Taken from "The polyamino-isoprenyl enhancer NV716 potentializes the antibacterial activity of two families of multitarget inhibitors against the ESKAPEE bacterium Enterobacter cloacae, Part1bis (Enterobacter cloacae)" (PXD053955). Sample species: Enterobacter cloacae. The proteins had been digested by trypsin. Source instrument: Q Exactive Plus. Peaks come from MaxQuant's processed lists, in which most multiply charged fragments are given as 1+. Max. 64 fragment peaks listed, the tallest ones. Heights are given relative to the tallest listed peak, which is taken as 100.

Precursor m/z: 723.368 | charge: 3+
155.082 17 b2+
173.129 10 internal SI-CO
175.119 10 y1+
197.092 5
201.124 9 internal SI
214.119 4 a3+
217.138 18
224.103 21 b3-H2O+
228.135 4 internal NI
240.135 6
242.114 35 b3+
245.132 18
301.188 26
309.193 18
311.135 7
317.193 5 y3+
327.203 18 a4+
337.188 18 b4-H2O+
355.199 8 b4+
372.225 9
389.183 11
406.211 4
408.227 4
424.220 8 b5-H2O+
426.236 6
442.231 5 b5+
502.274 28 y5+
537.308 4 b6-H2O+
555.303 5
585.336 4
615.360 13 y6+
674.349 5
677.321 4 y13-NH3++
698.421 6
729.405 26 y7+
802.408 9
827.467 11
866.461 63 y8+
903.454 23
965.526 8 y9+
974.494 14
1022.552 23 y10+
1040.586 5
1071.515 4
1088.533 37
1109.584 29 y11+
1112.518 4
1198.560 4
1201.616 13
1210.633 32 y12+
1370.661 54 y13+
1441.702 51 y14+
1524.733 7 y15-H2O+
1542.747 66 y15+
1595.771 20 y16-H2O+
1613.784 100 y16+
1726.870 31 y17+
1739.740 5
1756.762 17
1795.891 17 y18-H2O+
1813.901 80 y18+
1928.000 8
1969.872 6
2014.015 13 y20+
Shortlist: {"GPSISIATAC[Carbamidomethyl]TSGVHNIGQAAR": "secure, 99%"}
Modified residues: carbamidomethylation on C10; Bonds covered: 18 of 21; Precursor neutral mass: 2167.082 Da; Stretches of unproven order: G1-P2, G18-Q19